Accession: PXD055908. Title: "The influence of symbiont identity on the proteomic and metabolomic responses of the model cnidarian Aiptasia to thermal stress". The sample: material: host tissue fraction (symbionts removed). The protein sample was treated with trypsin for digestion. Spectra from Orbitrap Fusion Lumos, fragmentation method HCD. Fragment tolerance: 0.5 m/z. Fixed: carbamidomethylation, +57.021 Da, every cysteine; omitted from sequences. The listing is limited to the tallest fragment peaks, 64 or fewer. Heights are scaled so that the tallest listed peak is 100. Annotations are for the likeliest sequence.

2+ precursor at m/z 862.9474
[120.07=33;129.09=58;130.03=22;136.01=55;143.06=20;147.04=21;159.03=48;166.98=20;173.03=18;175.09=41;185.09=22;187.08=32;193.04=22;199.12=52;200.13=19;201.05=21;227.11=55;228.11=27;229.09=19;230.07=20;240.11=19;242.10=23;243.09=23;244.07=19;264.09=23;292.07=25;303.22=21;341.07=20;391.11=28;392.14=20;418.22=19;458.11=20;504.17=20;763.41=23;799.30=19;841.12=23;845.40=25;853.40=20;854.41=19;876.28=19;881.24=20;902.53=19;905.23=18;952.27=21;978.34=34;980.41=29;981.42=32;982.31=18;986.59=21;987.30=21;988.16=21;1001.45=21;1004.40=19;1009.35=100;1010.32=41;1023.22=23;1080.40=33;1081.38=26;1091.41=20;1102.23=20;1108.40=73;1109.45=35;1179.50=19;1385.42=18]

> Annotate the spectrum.
ion	m/z
y8	1009.35
y9	1108.40
y1-H2O	129.09
b2	227.11
Imm-Y	136.01
a2	199.12
y8 isotope	1010.32
y9 isotope	1109.45
Imm-F	120.07
y1	147.04
y2	303.22
y7	952.27
y9-NH3	1091.41
b8	902.53
y3	418.22
y11	1385.42

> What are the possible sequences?
LLLNYVGEEFEDRK [0.99]

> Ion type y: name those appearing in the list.
y1, y2, y3, y7, y8, y9 and y11.

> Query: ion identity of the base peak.
For m/z 1009.35, the assignment is y8: the last 8 residues (GEEFEDRK), charge 1+.

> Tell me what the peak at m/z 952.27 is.
The ion y7 accounts for m/z 952.27: the last 7 residues (EEFEDRK), charge 1+.

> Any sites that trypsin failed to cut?
The sequence shows 1: after R13.